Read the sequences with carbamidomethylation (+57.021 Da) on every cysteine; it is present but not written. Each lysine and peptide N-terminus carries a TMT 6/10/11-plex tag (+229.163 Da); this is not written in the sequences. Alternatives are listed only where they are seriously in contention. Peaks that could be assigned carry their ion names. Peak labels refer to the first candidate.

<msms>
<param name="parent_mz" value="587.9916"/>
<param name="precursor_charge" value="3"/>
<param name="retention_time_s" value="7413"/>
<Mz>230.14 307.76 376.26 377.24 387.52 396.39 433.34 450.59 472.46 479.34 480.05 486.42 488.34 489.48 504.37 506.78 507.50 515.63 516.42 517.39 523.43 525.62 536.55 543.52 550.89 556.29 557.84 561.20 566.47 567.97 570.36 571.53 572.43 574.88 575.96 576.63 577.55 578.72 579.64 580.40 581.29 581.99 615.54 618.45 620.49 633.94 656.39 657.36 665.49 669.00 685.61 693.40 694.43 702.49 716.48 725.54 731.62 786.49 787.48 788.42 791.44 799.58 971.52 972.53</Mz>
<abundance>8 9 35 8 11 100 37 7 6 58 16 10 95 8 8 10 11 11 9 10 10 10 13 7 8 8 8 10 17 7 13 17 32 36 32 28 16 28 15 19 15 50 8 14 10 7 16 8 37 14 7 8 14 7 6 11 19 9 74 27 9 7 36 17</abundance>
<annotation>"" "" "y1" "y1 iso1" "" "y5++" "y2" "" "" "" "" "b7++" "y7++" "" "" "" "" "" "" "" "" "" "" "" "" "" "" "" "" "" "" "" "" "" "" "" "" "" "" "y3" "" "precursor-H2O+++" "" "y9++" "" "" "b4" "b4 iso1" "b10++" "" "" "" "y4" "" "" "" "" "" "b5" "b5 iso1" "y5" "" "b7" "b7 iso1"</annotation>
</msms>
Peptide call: IPSEMPSPNFGK
Posterior probability: 99%
Alternatives: -
PTMs: only the fixed ones; Calculated monoisotopic mass: 1760.9537 Da; Precursor mass error: -0.4 ppm; Backbone bonds with an ion: 8 of 11; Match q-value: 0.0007; Source protein: Sodium-dependent neutral amino acid transporter B(0)AT2 (SLC6A15, Q9H2J7); Species: Homo sapiens; Measured neutral mass: 1760.953 Da; Residues the ladder does not order: I1-S3, P6-S7

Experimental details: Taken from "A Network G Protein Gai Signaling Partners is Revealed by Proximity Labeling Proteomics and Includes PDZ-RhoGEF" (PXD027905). This one is from Homo sapiens. Protease used: trypsin. How were the spectra acquired? On Orbitrap Fusion, using CID. MS2 resolution: low (0.5 m/z tolerance).